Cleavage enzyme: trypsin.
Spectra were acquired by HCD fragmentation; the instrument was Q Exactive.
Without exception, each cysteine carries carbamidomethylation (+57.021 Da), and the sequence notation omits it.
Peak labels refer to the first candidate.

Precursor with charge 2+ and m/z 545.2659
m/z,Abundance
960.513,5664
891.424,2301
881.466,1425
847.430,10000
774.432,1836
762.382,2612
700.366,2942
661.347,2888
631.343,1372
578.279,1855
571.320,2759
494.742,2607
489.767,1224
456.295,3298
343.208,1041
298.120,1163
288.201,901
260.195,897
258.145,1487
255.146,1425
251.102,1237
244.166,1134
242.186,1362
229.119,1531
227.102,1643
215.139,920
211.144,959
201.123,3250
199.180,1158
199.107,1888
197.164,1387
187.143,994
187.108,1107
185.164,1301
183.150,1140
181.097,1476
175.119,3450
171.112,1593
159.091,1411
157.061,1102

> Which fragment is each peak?
175.12 y1, 288.20 y2, 631.34 y5, 762.38 y6, 891.42 y7, 494.74 y8²⁺, 199.11 b2, 181.10 b2-H2O, 171.11 a2

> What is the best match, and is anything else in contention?
TPEMEDVIR (99%)